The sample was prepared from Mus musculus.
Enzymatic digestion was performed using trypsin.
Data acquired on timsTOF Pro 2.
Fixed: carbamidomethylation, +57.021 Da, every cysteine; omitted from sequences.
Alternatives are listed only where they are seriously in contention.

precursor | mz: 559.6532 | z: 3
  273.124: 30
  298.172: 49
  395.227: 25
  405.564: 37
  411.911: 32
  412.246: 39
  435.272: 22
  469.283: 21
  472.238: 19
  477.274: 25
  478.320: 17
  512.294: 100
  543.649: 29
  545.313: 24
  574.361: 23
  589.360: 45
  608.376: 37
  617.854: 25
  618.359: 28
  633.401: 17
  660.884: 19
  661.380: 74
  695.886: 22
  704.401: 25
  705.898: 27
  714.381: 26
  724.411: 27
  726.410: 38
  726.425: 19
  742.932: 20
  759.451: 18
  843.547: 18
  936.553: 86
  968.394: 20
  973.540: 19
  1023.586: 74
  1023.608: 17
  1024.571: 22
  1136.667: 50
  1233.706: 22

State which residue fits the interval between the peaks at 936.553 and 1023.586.
A difference of 87.033 is observed; it matches serine (S), residue mass 87.032.

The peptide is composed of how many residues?
The peptide is 16 residues long.

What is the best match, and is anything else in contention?
GVLSSPLSPLHLLSEK (high)

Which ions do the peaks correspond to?
395.227 (internal PLSP), 512.294 (y9^2+), 589.360 (y5), 660.884 (y12^2+), 695.886 (y13-NH3^2+), 704.401 (y13^2+), 726.410 (y6), 936.553 (y8), 1023.586 (y9), 1136.667 (y10), 1233.706 (y11)

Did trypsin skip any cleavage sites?
Zero missed sites.

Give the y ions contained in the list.
y5, y6, y8, y9, y10, y11, y12 and y13.